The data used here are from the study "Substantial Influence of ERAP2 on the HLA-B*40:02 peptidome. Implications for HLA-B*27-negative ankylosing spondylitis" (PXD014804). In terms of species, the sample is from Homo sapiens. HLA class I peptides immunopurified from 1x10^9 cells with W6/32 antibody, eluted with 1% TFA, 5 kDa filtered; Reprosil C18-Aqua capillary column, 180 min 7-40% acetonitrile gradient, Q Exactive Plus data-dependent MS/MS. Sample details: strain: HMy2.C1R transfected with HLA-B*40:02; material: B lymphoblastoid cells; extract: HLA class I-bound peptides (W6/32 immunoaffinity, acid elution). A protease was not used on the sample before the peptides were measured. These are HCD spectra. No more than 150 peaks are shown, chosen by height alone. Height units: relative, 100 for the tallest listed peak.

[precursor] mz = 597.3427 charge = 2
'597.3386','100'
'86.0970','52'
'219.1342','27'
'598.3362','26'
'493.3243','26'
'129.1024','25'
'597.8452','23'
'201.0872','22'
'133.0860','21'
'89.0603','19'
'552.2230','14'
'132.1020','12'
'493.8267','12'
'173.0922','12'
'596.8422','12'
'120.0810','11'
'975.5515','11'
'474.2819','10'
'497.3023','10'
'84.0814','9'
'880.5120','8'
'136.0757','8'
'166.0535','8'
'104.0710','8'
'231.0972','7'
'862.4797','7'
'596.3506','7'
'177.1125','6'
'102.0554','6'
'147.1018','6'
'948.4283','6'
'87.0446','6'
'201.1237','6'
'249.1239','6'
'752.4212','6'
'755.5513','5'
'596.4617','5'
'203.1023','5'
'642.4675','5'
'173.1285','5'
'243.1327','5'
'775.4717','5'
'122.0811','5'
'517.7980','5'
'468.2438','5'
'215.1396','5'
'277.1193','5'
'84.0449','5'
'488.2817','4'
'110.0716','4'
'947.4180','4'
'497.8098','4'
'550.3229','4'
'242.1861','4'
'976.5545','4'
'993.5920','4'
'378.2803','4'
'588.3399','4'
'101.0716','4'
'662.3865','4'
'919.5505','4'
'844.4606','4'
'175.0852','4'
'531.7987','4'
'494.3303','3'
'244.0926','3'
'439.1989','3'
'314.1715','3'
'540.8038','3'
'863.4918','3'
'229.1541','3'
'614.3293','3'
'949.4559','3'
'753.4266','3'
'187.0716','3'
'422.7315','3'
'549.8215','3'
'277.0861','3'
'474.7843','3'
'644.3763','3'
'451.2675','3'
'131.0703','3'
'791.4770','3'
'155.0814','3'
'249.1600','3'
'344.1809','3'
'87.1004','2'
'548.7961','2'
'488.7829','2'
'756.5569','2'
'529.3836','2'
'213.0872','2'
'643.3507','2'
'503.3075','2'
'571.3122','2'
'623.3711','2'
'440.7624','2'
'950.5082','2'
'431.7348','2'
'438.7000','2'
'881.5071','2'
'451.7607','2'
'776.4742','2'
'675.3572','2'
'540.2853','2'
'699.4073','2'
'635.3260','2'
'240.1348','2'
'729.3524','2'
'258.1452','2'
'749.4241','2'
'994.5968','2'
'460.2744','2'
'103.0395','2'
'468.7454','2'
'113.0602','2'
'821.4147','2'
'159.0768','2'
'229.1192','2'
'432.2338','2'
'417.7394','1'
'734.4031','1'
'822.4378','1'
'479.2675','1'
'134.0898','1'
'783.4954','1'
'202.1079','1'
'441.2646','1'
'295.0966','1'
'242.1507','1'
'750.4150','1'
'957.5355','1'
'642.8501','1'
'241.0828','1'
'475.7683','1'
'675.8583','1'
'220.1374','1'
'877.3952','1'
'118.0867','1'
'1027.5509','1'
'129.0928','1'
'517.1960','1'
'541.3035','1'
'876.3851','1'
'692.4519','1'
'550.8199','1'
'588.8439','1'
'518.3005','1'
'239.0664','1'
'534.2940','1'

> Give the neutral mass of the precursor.
The m/z less the proton mass (1.00728), all multiplied by 2, is 1192.671 Da.

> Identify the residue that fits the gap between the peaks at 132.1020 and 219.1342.
For a gap of 87.0322, the match is serine (S), with residue mass 87.0320.

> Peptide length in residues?
A total of 10 residues.

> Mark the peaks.
- y1 +L, 132.1020
- y2 +S, 219.1342
- y5 +KYI, 623.3711
- y6 +E, 752.4212
- y7 +K, 880.5120
- y7++, 440.7624
- y8 +L, 993.5920
- y8++, 497.3023
- b2 +AE, 201.0872
- b3 +L, 314.1715
- b5 +KE, 571.3122
- b6 +K, 699.4073
- b7 +Y, 862.4797
- b7++, 431.7348
- b8 +I, 975.5515
- b8++, 488.2817
- b9++ +S, 531.7987
- y2-H2O, 201.1237
- y6-H2O, 734.4031
- b7-H2O, 844.4606
- b7-H2O++, 422.7315
- b8-H2O, 957.5355
- b8-H2O++, 479.2675
- a2, 173.0922
- precursor-H2O++, 588.3399
- precursor++, 597.3386
- internal EKYI, 534.2940
- imm. E-H2O, 84.0449
- imm. K-NH3, 84.0814
- imm. L/I, 86.0970
- imm. E, 102.0554
- imm. Y, 136.0757
- imm. L/I isotope, 87.1004
- y2 isotope, 220.1374
- b7++ isotope, 432.2338
- y7++ isotope, 441.2646
- b8++ isotope, 488.7829
- precursor-H2O++ isotope, 588.8439
- precursor++ isotope, 597.8452
- y6 isotope, 753.4266
- b8 isotope, 976.5545
- y8 isotope, 994.5968

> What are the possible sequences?
AELKEKYISL
Confidence: 99%

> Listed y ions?
y1, y2, y5, y6, y7 and y8.

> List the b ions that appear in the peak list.
b2, b3, b5, b6, b7, b8 and b9.

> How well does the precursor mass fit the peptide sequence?
Compared with the calculated m/z (597.3424), the error amounts to +0.4 ppm.